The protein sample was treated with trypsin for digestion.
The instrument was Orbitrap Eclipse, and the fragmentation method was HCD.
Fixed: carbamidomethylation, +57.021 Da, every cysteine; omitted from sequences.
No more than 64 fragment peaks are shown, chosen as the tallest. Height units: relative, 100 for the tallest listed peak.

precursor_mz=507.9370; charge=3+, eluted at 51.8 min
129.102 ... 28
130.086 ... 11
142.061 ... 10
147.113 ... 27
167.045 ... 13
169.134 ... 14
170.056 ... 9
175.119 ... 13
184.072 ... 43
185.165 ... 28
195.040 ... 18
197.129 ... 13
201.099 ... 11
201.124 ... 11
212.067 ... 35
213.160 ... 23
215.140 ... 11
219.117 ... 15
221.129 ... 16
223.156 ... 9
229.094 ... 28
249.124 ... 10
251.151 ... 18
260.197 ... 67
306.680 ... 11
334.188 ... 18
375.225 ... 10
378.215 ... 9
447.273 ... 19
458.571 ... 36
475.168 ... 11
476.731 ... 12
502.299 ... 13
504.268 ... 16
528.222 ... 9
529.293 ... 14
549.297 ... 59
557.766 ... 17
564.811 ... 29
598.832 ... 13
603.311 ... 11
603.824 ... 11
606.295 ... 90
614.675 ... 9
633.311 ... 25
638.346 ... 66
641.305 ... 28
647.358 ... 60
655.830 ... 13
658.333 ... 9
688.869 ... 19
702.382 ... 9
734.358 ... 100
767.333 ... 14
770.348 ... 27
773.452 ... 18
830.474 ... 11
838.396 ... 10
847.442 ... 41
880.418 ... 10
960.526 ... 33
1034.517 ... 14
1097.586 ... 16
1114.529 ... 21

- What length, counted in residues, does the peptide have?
  It has 13 residues.

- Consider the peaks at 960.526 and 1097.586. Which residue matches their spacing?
  Gap of 137.060 observed, consistent with residue mass 137.059 for histidine (H).

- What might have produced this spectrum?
  NNPVHLITEEDLK
Confidence: very high, 99%

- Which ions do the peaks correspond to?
  129.102 is y1-H2O+ | 130.086 is y1-NH3+ | 147.113 is y1+ | 169.134 is int(PV-CO) | 197.129 is int(PV) | 201.099 is a2+ | 212.067 is b2-NH3+ | 215.140 is int(IT) | 223.156 is int(HL-CO) | 229.094 is b2+ | 251.151 is int(HL) | 260.197 is y2+ | 334.188 is int(PVH) | 375.225 is y3+ | 447.273 is int(PVHL) | 475.168 is int(TEED) | 504.268 is y4+ | 549.297 is y9++ | 598.832 is y10++ | 633.311 is y5+ | 638.346 is y11-H2O++ | 647.358 is y11++ | 658.333 is b6-NH3+ | 734.358 is y6+ | 847.442 is y7+ | 960.526 is y8+ | 1097.586 is y9+